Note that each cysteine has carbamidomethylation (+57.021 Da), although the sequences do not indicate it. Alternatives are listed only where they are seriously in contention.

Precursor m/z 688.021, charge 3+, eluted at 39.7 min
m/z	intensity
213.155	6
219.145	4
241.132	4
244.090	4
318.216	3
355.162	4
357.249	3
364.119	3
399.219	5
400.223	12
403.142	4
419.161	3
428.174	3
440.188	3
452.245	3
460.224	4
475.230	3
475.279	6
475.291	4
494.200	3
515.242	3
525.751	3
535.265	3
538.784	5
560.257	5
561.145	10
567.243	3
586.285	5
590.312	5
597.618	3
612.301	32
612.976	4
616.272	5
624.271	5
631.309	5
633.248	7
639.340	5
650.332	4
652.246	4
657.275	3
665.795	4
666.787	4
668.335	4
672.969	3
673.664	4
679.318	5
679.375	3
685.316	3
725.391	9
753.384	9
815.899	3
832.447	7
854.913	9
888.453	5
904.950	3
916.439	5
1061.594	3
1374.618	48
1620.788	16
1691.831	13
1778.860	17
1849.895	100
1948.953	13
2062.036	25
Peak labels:
m/z 1849.895: y18
m/z 2062.036: precursor
m/z 1778.860: y17
m/z 1620.788: y15
m/z 1948.953: y19
m/z 1691.831: y16
m/z 753.384: y14++
m/z 832.447: y8
m/z 916.439: y18-H2O++
m/z 639.340: y12++
m/z 590.312: y6
m/z 403.142: internal-SADE
m/z 475.291: y5
m/z 1061.594: y10
Putative IDs:
1. IVASADEVTDKTQ(deam)LDASGLK 98%
Modified residues: deamidation on Q13
Backbone bonds with an ion: 11 of 19
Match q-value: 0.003
Order not shown by the fragments: E7-V8, T9-D10, K11-T12, Q13-L14, A16-K20

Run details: Protease: trypsin.